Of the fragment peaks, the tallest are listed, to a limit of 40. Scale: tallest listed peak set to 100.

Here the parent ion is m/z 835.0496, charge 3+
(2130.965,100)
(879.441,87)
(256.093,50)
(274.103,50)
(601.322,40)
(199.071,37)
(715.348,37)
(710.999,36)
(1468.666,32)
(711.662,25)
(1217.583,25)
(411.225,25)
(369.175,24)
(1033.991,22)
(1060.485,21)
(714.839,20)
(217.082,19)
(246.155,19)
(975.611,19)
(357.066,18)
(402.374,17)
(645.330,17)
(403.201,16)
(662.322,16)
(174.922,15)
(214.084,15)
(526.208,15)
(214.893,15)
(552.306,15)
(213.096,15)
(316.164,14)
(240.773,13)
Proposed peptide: DTGVPAFTVM(ox)SC(cam)DNLPHNGEVAR
Est. probability: 0.90
PTMs: oxidation on M10 and carbamidomethylation on C12; Chemical formula: C104H163N31O37S2; Calculated monoisotopic mass: 2502.1268 Da; Explained intensity: 48%; Cleavages seen: 7 of 22; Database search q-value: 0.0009; Stretches of unproven order: D1-T2, P5-M10, S11-L15, P16-H17, N18-V21, A22-R23
Fragment assignments:
199.071  b2-18
217.082  b2
246.155  y2
256.093  b3-18
274.103  b3
316.164  internal-PAF
645.330  y6
879.441  y8
1468.666  y13
2130.965  y19

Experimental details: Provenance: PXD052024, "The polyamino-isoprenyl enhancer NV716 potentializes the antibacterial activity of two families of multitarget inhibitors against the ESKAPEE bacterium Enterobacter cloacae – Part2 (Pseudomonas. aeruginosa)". Origin (species): Pseudomonas aeruginosa BWHPSA046. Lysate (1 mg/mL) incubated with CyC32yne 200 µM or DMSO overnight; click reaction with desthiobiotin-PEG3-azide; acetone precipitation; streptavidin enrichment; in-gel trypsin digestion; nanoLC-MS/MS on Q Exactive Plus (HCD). The protease used was trypsin. Instrument used: Q Exactive Plus. The peak lists were processed by MaxQuant, which moves fragments of known charge to their 1+ m/z.